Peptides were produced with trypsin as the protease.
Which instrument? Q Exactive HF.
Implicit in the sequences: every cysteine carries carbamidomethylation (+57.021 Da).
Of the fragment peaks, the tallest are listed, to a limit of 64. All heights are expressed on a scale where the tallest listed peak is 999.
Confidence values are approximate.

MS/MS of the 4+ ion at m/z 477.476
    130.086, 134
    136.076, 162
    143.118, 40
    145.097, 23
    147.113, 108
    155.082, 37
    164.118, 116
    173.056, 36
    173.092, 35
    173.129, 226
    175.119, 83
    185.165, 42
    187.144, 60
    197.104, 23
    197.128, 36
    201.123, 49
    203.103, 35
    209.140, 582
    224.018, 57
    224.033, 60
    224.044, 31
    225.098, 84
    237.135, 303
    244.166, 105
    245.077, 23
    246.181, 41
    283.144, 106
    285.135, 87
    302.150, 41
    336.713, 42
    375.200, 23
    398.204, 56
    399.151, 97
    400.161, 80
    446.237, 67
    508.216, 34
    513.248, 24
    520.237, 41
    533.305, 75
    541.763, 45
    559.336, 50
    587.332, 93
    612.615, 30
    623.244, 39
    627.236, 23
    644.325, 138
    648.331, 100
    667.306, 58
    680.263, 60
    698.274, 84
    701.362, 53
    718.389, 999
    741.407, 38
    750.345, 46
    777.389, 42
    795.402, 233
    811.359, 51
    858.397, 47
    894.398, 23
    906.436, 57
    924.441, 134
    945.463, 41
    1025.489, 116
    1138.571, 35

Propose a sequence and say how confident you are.
AGDESHTALTEFDRTEK
Match probability: 99%
Runners-up: none in contention

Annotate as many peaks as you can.
130.086 → y1-NH3
147.113 → y1
398.204 → y6++
513.248 → y8++
533.305 → y4
612.615 → y16+++
648.331 → y5
680.263 → b7-H2O
698.274 → b7
777.389 → y6-H2O
795.402 → y6
906.436 → y7-H2O
924.441 → y7
1025.489 → y8
1138.571 → y9

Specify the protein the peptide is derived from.
60S ribosomal protein L3 (KK1_027637, A0A151S761), residues 291 to 307.

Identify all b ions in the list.
b7.